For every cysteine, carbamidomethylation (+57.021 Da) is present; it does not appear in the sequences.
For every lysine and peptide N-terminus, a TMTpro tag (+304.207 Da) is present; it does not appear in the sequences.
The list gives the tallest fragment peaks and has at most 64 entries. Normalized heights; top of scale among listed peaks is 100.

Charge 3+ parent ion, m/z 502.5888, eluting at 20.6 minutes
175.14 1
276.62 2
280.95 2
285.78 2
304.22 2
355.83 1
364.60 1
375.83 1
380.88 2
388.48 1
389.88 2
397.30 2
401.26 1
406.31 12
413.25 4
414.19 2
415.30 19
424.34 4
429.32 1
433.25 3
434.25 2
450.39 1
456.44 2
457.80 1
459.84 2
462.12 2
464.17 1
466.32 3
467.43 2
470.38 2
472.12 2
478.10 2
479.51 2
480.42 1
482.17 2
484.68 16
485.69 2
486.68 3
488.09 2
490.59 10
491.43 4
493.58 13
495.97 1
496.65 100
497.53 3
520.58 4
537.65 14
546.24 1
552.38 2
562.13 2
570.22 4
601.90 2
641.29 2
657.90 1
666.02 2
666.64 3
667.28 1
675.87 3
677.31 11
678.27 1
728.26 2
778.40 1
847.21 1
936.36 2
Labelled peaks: none made
Proposed sequence: not identified

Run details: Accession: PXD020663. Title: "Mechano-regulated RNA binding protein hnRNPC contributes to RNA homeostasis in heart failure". Derived from Homo sapiens. The digest was prepared with trypsin. Which instrument and fragmentation? Orbitrap Fusion Lumos and CID. Fragment tolerance: 0.5 m/z.